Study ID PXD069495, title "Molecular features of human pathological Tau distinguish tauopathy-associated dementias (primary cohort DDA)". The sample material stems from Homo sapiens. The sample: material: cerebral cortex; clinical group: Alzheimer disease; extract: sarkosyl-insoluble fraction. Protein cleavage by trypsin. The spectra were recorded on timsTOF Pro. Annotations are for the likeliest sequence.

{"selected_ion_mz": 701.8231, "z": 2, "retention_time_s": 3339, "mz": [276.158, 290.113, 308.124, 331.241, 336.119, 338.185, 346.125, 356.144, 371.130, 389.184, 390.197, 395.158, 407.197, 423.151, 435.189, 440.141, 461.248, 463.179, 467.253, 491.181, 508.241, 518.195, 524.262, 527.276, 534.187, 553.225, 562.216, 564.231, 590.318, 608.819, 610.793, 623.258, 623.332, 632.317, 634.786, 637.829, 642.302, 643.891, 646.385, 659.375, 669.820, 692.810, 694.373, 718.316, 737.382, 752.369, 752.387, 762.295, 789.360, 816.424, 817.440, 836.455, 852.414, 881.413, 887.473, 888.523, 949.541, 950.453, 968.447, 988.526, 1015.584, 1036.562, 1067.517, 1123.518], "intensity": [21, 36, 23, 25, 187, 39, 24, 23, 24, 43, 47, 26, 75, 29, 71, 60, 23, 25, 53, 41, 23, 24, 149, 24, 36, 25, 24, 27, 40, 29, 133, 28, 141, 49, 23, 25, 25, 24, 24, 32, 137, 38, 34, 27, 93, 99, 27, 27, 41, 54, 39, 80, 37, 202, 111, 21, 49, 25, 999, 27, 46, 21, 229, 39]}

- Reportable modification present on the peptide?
  No, none to report.

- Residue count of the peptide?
  Residue count: 11.

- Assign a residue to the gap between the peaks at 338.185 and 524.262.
  A difference of 186.077 is observed; it matches tryptophan (W), residue mass 186.079.

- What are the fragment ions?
  308.124 -> a3+ | 336.119 -> b3+ | 338.185 -> y2+ | 346.125 -> int SEE | 435.189 -> b4+ | 524.262 -> y3+ | 623.332 -> y4+ | 692.810 -> precursor-H2O++ | 752.369 -> y5+ | 762.295 -> b7-H2O+ | 881.413 -> y6+ | 968.447 -> y7+ | 1067.517 -> y8+

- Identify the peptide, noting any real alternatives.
  * GDYVSEEVWYR	99%

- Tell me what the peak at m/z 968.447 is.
  Ion: y7+. m/z: 968.447. Corresponds to the last 7 residues (SEEVWYR), charge 1+.

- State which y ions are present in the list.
  y2, y3, y4, y5, y6, y7 and y8.

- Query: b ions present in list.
  b3 and b4.